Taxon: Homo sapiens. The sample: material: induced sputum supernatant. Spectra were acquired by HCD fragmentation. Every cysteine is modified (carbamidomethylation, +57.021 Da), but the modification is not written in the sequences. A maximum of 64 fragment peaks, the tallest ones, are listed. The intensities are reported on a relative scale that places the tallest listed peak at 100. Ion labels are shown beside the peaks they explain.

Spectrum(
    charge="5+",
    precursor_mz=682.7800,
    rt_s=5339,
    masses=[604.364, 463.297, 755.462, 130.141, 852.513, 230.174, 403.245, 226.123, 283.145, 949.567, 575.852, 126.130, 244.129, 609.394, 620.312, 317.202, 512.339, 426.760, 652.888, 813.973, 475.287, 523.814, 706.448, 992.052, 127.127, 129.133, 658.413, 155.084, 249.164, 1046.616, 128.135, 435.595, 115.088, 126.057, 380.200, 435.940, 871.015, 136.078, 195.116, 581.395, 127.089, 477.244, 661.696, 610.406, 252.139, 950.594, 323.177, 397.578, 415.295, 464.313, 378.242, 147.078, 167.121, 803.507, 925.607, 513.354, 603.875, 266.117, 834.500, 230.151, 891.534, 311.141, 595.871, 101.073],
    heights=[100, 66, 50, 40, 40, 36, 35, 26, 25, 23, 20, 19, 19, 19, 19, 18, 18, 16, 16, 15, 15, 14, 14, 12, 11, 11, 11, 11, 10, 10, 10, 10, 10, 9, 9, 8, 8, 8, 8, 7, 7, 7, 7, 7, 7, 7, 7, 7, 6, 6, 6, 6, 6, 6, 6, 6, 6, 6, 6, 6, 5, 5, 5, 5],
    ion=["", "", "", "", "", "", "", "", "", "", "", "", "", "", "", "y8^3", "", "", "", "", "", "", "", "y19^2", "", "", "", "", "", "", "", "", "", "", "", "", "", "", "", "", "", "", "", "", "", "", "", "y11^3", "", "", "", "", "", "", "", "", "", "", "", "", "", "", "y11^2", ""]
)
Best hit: [Acetyl]-QLDIQSGLSVKESAKDQVPPGSGPPPPARRKK - about even